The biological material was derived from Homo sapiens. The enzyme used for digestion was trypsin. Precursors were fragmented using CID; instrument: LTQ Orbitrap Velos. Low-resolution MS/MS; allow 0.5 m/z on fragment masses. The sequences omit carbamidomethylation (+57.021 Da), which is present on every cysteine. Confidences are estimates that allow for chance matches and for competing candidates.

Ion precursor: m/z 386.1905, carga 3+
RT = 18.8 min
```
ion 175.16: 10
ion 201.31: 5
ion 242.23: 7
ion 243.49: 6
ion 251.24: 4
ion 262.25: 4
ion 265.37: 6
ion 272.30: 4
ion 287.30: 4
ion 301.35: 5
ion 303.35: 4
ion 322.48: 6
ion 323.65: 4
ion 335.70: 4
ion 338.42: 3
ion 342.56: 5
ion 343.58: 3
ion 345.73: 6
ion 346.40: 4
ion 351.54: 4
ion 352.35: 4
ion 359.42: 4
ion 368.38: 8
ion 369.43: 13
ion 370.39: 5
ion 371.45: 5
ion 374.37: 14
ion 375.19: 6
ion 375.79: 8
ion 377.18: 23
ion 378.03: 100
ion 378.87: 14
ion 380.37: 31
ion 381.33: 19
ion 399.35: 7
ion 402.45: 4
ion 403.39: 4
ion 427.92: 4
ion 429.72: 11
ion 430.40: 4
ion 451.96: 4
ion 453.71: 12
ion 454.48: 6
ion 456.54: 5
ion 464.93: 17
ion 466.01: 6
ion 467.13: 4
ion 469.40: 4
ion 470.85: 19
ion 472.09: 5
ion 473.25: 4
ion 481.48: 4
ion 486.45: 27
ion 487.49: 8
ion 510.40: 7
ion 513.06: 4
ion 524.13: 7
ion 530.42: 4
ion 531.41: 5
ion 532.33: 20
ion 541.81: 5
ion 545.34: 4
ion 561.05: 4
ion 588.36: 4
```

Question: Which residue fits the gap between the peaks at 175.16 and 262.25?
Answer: Delta = 87.09; match: serine (S) (residue mass 87.03).

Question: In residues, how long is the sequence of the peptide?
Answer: The peptide has 10 residues.

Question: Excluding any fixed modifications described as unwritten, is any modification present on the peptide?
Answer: Negative.

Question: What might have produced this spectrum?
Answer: HLSEGFSHSR (firm, 99%)

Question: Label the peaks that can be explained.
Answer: 175.16 y1, 251.24 b2, 262.25 y2, 399.35 y3, 453.71 y8^2, 486.45 y4, 487.49 y4 isotope